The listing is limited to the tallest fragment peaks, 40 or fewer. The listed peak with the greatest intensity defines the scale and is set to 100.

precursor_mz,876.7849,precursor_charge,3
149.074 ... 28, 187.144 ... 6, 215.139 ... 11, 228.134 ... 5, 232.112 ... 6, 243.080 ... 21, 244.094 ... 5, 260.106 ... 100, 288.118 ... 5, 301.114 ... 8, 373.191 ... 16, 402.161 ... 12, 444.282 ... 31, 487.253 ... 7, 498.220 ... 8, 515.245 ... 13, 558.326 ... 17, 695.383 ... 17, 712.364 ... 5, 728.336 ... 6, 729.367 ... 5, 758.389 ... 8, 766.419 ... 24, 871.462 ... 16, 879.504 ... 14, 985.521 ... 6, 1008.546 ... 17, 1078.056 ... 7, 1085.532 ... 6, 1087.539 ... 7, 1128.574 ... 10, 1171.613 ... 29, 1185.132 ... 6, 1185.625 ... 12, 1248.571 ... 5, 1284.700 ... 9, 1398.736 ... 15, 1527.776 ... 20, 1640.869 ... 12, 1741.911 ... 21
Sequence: MQITGENITLENLYEIAHNPSIK
Chance of being right: 99%
Other contenders: nothing close
Modified residues: none
Molecular formula: C115H186N30O38S
Mass error: +2.4 ppm
Bond coverage: 15 of 22
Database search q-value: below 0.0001
Protein's organism: Bdellovibrio bacteriovorus
Peak annotations: 187.144 (int IT-CO), 215.139 (int IT), 228.134 (int NI), 232.112 (a2), 243.080 (b2-NH3), 244.094 (int EN), 260.106 (b2), 288.118 (int TGE), 301.114 (int GEN), 373.191 (b3), 402.161 (int TGEN), 444.282 (y4), 558.326 (y5), 695.383 (y6), 766.419 (y7), 871.462 (y15 2+), 879.504 (y8), 1008.546 (y9), 1078.056 (y19 2+), 1128.574 (y20 2+), 1171.613 (y10), 1185.132 (y21 2+), 1185.625 (y21 2+ 13C), 1284.700 (y11), 1398.736 (y12), 1527.776 (y13), 1640.869 (y14), 1741.911 (y15)

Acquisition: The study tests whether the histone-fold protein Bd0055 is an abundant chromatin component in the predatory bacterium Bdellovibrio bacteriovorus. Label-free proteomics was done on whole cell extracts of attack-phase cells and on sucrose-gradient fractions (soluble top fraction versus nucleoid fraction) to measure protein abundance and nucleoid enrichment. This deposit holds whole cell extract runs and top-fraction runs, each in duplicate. Sample conditions: organism: Bdellovibrio bacteriovorus; material: cells; extract: whole cell extract; method: Q Exactive, HCD, 120 min gradient. Peptides were generated by digestion with trypsin. Fragmented using HCD.